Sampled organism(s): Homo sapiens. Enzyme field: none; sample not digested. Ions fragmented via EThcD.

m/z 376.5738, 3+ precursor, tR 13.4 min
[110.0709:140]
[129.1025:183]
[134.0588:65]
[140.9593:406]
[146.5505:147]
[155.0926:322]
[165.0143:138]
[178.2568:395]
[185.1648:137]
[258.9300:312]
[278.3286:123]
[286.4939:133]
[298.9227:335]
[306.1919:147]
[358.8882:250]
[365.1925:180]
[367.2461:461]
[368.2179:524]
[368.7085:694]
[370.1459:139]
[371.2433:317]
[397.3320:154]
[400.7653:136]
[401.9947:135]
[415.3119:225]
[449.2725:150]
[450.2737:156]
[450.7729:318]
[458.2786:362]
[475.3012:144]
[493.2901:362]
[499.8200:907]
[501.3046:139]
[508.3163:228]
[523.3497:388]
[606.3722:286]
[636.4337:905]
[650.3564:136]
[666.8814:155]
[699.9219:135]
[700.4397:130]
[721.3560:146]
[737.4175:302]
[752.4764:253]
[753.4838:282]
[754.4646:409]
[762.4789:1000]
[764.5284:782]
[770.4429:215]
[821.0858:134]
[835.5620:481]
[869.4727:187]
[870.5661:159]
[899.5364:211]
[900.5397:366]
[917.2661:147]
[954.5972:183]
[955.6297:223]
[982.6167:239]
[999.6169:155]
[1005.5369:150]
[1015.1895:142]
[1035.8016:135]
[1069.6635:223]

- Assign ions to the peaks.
  imm. H at 110.0709, y1-H2O at 129.1025, a2 at 185.1648, z3 at 365.1925, c3 at 367.2461, b7-H2O 2+ at 400.7653, z7 2+ at 450.2737, y7 2+ at 458.2786, z4 at 493.2901, c8 2+ at 499.8200, c4 at 523.3497, z5 at 606.3722, c5 at 636.4337, z6 at 762.4789, c6 at 764.5284, c7 at 835.5620, z7 at 899.5364, z7+H at 900.5397, z8+H at 999.6169

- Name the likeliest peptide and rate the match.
  IVHRIKAYK [99%]

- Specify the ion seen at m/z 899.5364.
  Assignment for m/z 899.5364: z7, i.e. the last 7 residues (HRIKAYK), charge 1+.

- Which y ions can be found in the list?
  y7.

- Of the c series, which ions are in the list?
  c3, c4, c5, c6, c7 and c8.